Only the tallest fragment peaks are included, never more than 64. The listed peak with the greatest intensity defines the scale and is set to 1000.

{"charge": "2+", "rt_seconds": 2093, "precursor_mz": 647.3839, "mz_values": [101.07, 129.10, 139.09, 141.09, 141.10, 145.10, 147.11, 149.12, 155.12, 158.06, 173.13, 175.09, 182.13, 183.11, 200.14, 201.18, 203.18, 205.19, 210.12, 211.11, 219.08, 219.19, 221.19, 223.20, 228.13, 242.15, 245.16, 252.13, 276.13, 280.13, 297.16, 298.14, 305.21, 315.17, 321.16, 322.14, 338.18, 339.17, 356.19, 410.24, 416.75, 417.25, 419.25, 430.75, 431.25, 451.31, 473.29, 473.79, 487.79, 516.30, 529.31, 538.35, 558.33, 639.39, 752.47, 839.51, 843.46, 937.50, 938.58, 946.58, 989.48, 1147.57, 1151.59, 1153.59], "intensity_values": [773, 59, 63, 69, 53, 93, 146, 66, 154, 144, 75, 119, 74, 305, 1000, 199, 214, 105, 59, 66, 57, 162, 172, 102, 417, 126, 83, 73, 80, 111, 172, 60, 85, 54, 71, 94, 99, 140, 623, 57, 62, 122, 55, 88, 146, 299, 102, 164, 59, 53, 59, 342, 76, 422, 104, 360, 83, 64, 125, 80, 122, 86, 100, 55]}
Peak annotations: 451.31 y_1 +K(itraq8), 538.35 y_2 +S, 639.39 y_3 +T, 752.47 y_4 +L, 839.51 y_5 +S, 938.58 y_6 +V, 228.13 b_2 +NL, 356.19 b_3 +Q, 843.46 b_8, 210.12 b_2-H2O, 211.11 b_2-NH3, 338.18 b_3-H2O, 339.17 b_3-NH3, 200.14 a_2, 242.15 int LQ, 101.07 imm(Q), 305.21 whole tag
Proposed peptide: NLQVSLTSK(itraq8)
Probability correct: 99%
PTMs: an iTRAQ 8-plex tag on K9
Molecular formula: C49[13C]7H100N15[15N]O18
Theoretical neutral mass: 1292.7607 Da
Explained intensity: 52%
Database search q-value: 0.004

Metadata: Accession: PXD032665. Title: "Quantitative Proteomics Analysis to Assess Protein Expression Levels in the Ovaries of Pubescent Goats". The sample is from Capra hircus. Conditions of this sample: strain: Anhui white goat; material: ovary; itraq mix: prepubertal and pubertal ovaries. The protease here was trypsin. The instrument in this experiment was Q Exactive HF.